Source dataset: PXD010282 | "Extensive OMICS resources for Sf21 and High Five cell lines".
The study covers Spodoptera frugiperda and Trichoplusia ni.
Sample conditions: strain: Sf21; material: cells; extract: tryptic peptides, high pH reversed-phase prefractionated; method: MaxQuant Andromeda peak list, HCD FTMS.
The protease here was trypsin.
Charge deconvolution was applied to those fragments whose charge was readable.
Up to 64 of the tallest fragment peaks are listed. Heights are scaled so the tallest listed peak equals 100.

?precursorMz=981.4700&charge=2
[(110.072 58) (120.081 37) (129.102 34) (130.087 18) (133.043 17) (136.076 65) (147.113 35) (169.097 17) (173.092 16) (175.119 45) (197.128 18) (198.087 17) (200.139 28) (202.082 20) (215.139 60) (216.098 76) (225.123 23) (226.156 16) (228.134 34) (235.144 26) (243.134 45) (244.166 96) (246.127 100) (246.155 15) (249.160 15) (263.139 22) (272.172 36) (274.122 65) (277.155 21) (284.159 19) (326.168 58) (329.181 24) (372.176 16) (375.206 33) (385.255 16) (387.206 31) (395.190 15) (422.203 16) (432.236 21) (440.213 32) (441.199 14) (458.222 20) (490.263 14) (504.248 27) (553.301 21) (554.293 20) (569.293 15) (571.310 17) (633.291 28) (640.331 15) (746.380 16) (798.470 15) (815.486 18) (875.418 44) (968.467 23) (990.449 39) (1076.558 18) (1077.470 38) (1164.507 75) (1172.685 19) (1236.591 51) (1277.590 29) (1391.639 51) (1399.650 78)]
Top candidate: VYSNVYC(+57.02)C(+57.02)TGPLYLPR [secure]
Mods: carbamidomethylation on C7 and carbamidomethylation on C8; Theoretical neutral mass: 1960.9175 Da; Precursor mass error: +4.0 ppm; Share of listed intensity explained: 19%; Cleavages seen: 8 of 15
Peak identities:
ion	m/z
y11	1399.650
immonium Y	136.076
y10	1236.591
y1	175.119
y2	272.172
a2	235.144
b2	263.139
y9	1076.558
y7	815.486
immonium C(cam)	133.043
y3	385.255